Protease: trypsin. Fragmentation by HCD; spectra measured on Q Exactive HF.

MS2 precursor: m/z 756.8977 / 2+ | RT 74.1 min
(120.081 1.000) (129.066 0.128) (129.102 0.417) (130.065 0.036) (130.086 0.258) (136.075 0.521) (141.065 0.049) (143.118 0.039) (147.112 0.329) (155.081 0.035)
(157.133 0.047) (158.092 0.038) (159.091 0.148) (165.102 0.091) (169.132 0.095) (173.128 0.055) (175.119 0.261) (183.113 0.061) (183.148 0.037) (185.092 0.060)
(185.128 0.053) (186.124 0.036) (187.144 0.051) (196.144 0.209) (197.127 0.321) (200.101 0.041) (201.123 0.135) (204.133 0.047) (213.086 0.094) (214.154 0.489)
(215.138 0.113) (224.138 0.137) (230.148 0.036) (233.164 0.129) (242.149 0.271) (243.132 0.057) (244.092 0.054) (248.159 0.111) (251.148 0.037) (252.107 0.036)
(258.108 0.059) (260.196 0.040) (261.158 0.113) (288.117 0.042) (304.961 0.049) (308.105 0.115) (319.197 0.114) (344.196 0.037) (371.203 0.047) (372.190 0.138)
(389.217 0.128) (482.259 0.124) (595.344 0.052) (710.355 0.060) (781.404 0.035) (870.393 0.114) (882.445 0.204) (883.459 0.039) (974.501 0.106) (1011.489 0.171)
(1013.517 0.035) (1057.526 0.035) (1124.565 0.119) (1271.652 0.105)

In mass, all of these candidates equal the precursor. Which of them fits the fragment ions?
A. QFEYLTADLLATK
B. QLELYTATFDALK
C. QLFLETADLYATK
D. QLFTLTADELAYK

Option C: QLFLETADLYATK.

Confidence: 0.99
Peak labels: 120.081: imm. F, 129.102: y1-H2O, 130.086: y1-NH3, 136.075: imm. Y, 147.112: y1, 214.154: a2, 215.138: int. LE-CO, 224.138: b2-H2O, 230.148: y2-H2O, 233.164: int. LF-CO, 242.149: b2, 243.132: int. LE, 248.159: y2, 261.158: int. LF, 288.117: int. TAD, 319.197: y3, 371.203: b3-H2O, 372.190: b3-NH3, 389.217: b3, 482.259: y4, 595.344: y5, 781.404: y7, 882.445: y8, 1011.489: y9, 1013.517: b9-H2O, 1124.565: y10, 1271.652: y11